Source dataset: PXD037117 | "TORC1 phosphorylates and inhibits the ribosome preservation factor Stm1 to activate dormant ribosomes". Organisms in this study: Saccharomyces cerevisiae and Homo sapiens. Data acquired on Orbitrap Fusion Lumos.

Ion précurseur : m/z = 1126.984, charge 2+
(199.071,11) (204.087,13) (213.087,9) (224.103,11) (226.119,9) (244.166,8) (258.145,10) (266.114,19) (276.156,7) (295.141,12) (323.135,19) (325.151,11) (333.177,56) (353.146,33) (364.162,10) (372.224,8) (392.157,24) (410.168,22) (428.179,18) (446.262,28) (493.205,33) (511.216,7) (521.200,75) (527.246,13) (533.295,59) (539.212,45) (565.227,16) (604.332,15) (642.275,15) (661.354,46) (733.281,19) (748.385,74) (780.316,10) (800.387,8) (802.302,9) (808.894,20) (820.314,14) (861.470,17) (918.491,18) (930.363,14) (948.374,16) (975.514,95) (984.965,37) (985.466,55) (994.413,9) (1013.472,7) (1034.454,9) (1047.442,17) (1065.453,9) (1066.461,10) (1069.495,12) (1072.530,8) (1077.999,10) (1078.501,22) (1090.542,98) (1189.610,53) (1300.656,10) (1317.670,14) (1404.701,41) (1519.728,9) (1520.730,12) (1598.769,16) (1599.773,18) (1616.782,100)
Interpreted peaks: internal PD (213.09) | y2-H2O+ (258.15) | b3-H2O+ (266.11) | y2+ (276.16) | b4-H2O+ (323.14) | y3+ (333.18) | b5-H3PO4+ (410.17) | internal PDSQ (428.18) | y4+ (446.26) | internal PDSQV (527.25) | y5+ (533.30) | b6-H3PO4+ (539.21) | y6+ (604.33) | internal PDSQVD (642.28) | y7+ (661.35) | y8+ (748.39) | y17-NH3++ (800.39) | y17++ (808.89) | y9+ (861.47) | y10+ (918.49) | y11+ (975.51) | y21-H3PO4++ (984.97) | y21-H3PO4++ isotope (985.47) | y22-H3PO4++ (1013.47) | b11-H3PO4+ (1065.45) | b11-H3PO4+ isotope (1066.46) | y12-H2O+ (1072.53) | precursor-H3PO4++ (1078.00) | precursor-H3PO4++ isotope (1078.50) | y12+ (1090.54) | y13+ (1189.61) | y14+ (1317.67) | y15+ (1404.70) | y16+ (1519.73) | y16+ isotope (1520.73) | y17-H2O+ (1598.77) | y17-H2O+ isotope (1599.77) | y17+ (1616.78)
Peptide call: EGPGS(ph)EPDSQVDGGLSGASLGEK
Est. probability: 0.99
Not ruled out: none close
Modifications: phosphorylation on S5
Chemical formula: C88H142N25O42P
Monoisotopic mass: 2251.9482 Da
Bonds covered: 16 of 22
Observed mass: 2251.953 Da
Order taken from the database: E1-E6, E22-K23